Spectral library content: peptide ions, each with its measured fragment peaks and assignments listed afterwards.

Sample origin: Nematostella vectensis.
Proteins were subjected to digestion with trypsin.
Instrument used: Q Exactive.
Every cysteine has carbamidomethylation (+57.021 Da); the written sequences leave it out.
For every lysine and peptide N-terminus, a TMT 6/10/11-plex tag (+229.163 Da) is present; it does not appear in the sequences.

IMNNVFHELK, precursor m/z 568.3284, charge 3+
mz = 104.053, intensity = 0.041, label = Imm-M
mz = 110.071, intensity = 1.000, label = Imm-H
mz = 120.080, intensity = 0.473, label = Imm-F
mz = 176.158, intensity = 0.069
mz = 188.158, intensity = 0.049
mz = 230.169, intensity = 0.632, label = tag ion
mz = 239.112, intensity = 0.057, label = internal HE-CO
mz = 250.190, intensity = 0.059
mz = 257.138, intensity = 0.058, label = internal FH-CO
mz = 267.107, intensity = 0.110, label = internal HE
mz = 285.133, intensity = 0.111, label = internal FH
mz = 315.257, intensity = 0.164, label = a1
mz = 319.216, intensity = 0.051
mz = 343.252, intensity = 0.292, label = b1
mz = 376.273, intensity = 0.373, label = y1
mz = 414.175, intensity = 0.064, label = internal FHE
mz = 432.279, intensity = 0.101
mz = 474.292, intensity = 0.133, label = b2
mz = 489.357, intensity = 0.540, label = y2
mz = 490.321, intensity = 0.086
mz = 546.378, intensity = 0.091
mz = 588.334, intensity = 0.291, label = b3
mz = 589.390, intensity = 0.074
mz = 600.389, intensity = 0.097, label = y3-H2O
mz = 618.399, intensity = 0.519, label = y3
mz = 645.445, intensity = 0.058
mz = 674.382, intensity = 0.116, label = a4
mz = 702.376, intensity = 0.839, label = b4
mz = 719.435, intensity = 0.043
mz = 755.456, intensity = 0.527, label = y4
mz = 773.452, intensity = 0.147, label = a5
mz = 792.514, intensity = 0.094
mz = 801.444, intensity = 0.424, label = b5
mz = 902.524, intensity = 0.126, label = y5
mz = 920.516, intensity = 0.067, label = a6
mz = 948.511, intensity = 0.262, label = b6
mz = 977.650, intensity = 0.078
mz = 1085.567, intensity = 0.062, label = b7
mz = 1134.762, intensity = 0.471
mz = 1214.610, intensity = 0.064, label = b8
Confidence: very strong